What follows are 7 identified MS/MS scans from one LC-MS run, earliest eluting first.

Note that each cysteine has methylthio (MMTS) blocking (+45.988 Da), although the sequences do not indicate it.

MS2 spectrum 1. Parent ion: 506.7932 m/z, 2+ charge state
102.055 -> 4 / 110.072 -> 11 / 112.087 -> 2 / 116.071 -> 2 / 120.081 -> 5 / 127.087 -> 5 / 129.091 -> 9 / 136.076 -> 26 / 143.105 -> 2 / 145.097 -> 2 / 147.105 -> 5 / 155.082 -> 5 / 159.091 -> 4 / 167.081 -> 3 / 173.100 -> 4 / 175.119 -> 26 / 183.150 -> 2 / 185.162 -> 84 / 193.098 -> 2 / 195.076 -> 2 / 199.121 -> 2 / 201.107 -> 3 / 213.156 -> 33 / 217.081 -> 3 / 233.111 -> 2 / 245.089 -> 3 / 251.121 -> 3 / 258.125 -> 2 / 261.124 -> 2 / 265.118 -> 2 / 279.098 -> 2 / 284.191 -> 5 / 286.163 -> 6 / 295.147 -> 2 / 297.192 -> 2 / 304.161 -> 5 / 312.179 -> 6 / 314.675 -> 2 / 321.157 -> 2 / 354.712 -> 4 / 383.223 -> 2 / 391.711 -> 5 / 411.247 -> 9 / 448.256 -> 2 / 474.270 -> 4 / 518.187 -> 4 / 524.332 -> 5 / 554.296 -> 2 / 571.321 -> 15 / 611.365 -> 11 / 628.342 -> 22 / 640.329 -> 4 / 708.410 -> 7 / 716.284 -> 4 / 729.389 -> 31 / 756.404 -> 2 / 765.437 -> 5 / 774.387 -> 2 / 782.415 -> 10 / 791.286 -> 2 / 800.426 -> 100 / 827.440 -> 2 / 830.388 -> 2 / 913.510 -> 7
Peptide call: VIATGPGLER
Estimated confidence: high
Other contenders: none
Calculated mass: 1011.5713 Da
Mass error: +0.5 ppm
Share of listed intensity explained: 46%
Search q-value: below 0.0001
Neutral mass: 1011.572 Da
Fragment assignments: 175.119 = y1 +R, 304.161 = y2 +E, 474.270 = y4 +GL, 571.321 = y5 +P, 286.163 = y5²⁺, 628.342 = y6 +G, 314.675 = y6²⁺, 729.389 = y7 +T, 800.426 = y8 +A, 913.510 = y9 +I, 554.296 = y5-NH3, 782.415 = y8-H2O, 391.711 = y8-H2O²⁺, 448.256 = y9-H2O²⁺, 127.087 = int GP-CO, 155.082 = int GP, 102.055 = imm(E), 112.087 = imm(R-NH3)
Likely also present: QEYDESGPSIVHR, charge 3, m/z 506.24; its peaks: 312.179 = y2, 411.247 = y3, 524.332 = y4, 611.365 = y5, 708.410 = y6, 765.437 = y7

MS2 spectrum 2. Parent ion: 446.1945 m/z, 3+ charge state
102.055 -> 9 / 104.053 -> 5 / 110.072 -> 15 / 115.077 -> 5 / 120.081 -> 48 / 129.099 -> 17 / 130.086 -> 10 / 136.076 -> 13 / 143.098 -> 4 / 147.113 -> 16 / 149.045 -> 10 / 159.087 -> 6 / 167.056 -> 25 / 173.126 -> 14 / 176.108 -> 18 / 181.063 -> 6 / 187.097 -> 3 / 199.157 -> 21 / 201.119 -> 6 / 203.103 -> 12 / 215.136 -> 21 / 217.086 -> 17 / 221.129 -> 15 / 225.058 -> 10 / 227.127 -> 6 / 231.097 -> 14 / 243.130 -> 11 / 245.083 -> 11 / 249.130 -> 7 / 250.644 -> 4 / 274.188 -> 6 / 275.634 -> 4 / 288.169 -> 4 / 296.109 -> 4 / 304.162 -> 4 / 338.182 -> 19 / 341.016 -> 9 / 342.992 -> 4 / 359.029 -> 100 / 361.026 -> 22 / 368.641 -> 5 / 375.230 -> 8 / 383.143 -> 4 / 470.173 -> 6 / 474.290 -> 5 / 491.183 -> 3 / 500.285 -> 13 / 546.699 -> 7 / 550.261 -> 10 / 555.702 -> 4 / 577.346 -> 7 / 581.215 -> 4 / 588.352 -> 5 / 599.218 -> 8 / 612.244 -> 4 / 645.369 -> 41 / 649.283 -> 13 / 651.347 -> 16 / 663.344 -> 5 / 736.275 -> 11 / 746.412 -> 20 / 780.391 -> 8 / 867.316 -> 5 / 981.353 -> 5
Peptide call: ILENMHESSCK
Estimated confidence: fairly high
Other contenders: none
Calculated mass: 1335.5621 Da
Mass error: -0.3 ppm
Share of listed intensity explained: 16%
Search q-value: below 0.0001
From protein: Fibrinogen alpha chain (FGA, P14448)
Organism: Gallus gallus
Neutral mass: 1335.562 Da
Fragment assignments: 147.113 = y1 +K, 296.109 = y2 +C, 383.143 = y3 +S, 470.173 = y4 +S, 599.218 = y5 +E, 736.275 = y6 +H, 368.641 = y6²⁺, 867.316 = y7 +M, 981.353 = y8 +N, 491.183 = y8²⁺, 555.702 = y9²⁺ +E, 612.244 = y10²⁺ +L, 130.086 = y1-NH3, 546.699 = y9-H2O²⁺, 102.055 = imm(E), 104.053 = imm(M), 110.072 = imm(H)

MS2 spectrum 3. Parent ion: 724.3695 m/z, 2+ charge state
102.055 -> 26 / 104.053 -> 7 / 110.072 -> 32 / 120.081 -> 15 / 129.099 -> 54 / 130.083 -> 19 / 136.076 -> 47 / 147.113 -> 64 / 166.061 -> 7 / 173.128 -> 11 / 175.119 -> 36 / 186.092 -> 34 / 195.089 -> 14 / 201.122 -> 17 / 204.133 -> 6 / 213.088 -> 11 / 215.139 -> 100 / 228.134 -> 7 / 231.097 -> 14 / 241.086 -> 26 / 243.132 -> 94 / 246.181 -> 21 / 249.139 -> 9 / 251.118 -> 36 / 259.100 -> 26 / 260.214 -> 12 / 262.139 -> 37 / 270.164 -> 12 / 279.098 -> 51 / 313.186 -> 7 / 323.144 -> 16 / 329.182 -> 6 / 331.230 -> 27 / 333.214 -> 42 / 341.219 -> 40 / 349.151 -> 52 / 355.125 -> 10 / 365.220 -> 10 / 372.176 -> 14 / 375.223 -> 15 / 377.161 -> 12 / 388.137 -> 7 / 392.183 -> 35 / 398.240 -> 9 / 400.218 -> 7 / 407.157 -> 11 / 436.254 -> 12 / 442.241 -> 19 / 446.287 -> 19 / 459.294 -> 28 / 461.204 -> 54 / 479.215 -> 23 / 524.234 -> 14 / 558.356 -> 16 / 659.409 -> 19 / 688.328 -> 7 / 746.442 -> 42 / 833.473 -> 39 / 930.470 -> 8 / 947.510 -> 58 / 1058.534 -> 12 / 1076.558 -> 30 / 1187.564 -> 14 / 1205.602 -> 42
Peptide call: LEEENSSTVQALK
Estimated confidence: high
Other contenders: none
Calculated mass: 1446.7202 Da
Mass error: +2.9 ppm
Share of listed intensity explained: 39%
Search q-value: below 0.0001
From protein: Guanine nucleotide-binding protein-like 3 (GNL3, F1NLK0)
Organism: Gallus gallus
Neutral mass: 1446.724 Da
Fragment assignments: 147.113 = y1 +K, 331.230 = y3 +AL, 459.294 = y4 +Q, 558.356 = y5 +V, 659.409 = y6 +T, 746.442 = y7 +S, 833.473 = y8 +S, 947.510 = y9 +N, 1076.558 = y10 +E, 1205.602 = y11 +E, 243.132 = b2 +LE, 372.176 = b3 +E, 1058.534 = y10-H2O, 215.139 = a2, 313.186 = int QAL, 329.182 = int TVQ, 388.137 = int EEE, 400.218 = int TVQA, 102.055 = imm(E)

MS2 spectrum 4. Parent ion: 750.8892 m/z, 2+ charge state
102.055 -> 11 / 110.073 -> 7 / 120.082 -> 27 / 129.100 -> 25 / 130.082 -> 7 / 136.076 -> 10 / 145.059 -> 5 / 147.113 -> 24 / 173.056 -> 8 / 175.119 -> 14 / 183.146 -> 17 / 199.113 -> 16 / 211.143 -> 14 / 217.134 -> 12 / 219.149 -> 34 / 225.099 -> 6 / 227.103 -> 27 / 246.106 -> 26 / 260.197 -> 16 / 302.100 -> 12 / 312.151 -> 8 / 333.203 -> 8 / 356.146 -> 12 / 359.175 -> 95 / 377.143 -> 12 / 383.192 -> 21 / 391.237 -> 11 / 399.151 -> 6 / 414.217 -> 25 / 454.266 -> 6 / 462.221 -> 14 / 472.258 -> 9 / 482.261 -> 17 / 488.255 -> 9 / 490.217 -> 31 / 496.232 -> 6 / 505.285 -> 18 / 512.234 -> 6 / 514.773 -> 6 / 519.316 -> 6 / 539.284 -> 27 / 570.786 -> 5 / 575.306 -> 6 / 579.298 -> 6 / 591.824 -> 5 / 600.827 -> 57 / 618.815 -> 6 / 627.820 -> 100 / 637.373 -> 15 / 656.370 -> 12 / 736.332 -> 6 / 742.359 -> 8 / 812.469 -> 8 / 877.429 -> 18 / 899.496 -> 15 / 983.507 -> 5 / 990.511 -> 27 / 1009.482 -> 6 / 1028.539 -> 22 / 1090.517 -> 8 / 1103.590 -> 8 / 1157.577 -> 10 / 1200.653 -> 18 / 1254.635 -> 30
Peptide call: FVPEESGVHSVSVK
Estimated confidence: high
Other contenders: none
Calculated mass: 1499.7620 Da
Mass error: +1.2 ppm
Share of listed intensity explained: 32%
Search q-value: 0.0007
Neutral mass: 1499.764 Da
Fragment assignments: 147.113 = y1 +K, 519.316 = y5, 656.370 = y6 +H, 812.469 = y8 +GV, 899.496 = y9 +S, 1028.539 = y10 +E, 514.773 = y10²⁺, 1157.577 = y11 +E, 579.298 = y11²⁺, 1254.635 = y12 +P, 627.820 = y12²⁺, 570.786 = y11-NH3²⁺, 618.815 = y12-H2O²⁺, 219.149 = a2, 356.146 = int PEE, 102.055 = imm(E), 110.073 = imm(H), 120.082 = imm(F)

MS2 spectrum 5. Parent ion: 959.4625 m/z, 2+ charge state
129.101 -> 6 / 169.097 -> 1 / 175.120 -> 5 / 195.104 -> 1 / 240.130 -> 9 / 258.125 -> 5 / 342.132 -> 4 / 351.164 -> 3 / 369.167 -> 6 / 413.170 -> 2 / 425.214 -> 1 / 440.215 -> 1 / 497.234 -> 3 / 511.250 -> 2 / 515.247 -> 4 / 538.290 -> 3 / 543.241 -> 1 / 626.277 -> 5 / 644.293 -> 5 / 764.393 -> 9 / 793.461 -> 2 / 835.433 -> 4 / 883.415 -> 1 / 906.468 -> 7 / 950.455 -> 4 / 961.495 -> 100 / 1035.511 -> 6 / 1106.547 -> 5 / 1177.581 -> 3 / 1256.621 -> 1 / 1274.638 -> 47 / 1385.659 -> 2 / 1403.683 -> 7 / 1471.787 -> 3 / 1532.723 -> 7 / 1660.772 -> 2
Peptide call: EKQEEPAAEAAPELSYR
Estimated confidence: high
Other contenders: none
Calculated mass: 1916.9116 Da
Mass error: -0.6 ppm
Share of listed intensity explained: 47%
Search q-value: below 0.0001
From protein: H/ACA ribonucleoprotein complex subunit 2 (NHP2, A0A8V0YDL2)
Organism: Gallus gallus
Neutral mass: 1916.910 Da
Fragment assignments: 175.120 = y1 +R, 425.214 = y3 +SY, 764.393 = y6 +PEL, 835.433 = y7 +A, 906.468 = y8 +A, 1035.511 = y9 +E, 1106.547 = y10 +A, 1177.581 = y11 +A, 1274.638 = y12 +P, 1403.683 = y13 +E, 1532.723 = y14 +E, 1660.772 = y15 +Q, 515.247 = b4, 644.293 = b5 +E, 883.415 = b8 +PAA, 1256.621 = y12-H2O, 1385.659 = y13-H2O, 497.234 = b4-H2O, 626.277 = b5-H2O, 950.455 = precursor-H2O²⁺, 169.097 = int PA, 440.215 = int PAAEA, 511.250 = int PAAEAA

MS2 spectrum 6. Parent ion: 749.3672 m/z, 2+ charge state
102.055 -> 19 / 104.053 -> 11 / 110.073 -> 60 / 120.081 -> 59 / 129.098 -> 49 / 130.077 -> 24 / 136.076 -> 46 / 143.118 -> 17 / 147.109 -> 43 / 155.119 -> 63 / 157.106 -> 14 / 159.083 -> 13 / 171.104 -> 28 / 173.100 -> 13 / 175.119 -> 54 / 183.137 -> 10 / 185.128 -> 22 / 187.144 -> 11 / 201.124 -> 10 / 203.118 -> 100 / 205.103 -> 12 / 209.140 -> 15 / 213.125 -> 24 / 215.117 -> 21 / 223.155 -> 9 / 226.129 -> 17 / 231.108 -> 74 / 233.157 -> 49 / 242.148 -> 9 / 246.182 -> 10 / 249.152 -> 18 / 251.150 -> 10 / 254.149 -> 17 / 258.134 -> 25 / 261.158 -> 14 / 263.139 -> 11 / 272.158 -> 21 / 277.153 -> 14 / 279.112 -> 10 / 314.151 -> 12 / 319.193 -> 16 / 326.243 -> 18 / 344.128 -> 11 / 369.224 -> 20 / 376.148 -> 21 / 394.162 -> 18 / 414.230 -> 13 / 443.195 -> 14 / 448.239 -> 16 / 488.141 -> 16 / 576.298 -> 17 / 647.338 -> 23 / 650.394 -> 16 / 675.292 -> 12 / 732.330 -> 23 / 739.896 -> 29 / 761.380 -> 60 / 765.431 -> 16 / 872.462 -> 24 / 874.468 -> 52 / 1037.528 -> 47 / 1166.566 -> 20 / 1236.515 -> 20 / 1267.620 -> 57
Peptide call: VMTEYLNAQETAK
Estimated confidence: high
Other contenders: none
Calculated mass: 1496.7181 Da
Mass error: +1.2 ppm
Share of listed intensity explained: 34%
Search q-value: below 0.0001
From protein: Staphylococcal nuclease domain-containing protein 1 (Q90XD9)
Organism: Gallus gallus
Neutral mass: 1496.720 Da
Fragment assignments: 319.193 = y3 +TAK, 448.239 = y4 +E, 576.298 = y5 +Q, 647.338 = y6 +A, 761.380 = y7 +N, 874.468 = y8 +L, 1037.528 = y9 +Y, 1166.566 = y10 +E, 1267.620 = y11 +T, 201.124 = y2-NH3, 314.151 = b3-H2O, 443.195 = b4-H2O, 203.118 = a2, 376.148 = int TEY-H2O, 394.162 = int TEY, 102.055 = imm(E), 104.053 = imm(M), 136.076 = imm(Y)

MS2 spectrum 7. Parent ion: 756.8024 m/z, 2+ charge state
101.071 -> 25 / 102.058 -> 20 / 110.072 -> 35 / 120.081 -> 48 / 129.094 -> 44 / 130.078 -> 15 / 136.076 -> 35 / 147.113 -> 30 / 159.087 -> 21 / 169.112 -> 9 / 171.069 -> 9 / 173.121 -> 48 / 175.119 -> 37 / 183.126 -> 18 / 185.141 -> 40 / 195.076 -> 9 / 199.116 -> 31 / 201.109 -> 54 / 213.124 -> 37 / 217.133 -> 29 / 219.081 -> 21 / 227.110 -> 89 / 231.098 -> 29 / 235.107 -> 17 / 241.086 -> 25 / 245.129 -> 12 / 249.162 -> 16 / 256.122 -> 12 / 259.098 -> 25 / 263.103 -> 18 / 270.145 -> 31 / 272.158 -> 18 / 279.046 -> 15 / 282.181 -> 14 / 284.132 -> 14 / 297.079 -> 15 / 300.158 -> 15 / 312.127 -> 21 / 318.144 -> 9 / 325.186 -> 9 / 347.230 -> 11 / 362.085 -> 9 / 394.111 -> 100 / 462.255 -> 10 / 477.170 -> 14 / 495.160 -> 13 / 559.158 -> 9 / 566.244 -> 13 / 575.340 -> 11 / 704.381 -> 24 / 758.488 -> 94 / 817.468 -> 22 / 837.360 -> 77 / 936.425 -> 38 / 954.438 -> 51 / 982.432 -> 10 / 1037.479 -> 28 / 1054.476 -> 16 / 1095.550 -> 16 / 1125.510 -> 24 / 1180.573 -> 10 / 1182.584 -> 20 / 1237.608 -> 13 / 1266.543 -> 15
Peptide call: CPDNTVGVDCIER
Estimated confidence: fairly high
Other contenders: none
Calculated mass: 1511.5877 Da
Mass error: +1.7 ppm
Share of listed intensity explained: 14%
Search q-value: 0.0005
Neutral mass: 1511.590 Da
Fragment assignments: 175.119 = y1 +R, 566.244 = y4 +CIE, 837.360 = y7 +GVD, 936.425 = y8 +V, 1037.479 = y9 +T, 1266.543 = y11 +DN, 362.085 = b3 +CPD, 559.158 = b5-H2O

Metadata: The sample material stems from Gallus gallus. Spleen homogenized in SDS buffer, FASP digestion with trypsin/LysC after TCEP reduction and MMTS alkylation; nanoAcquity UPLC RP-18 160 min gradient, Q Exactive, data-dependent top-12 MS/MS, label-free quantification. Proteolysis was carried out with trypsin. Instrument: Q Exactive.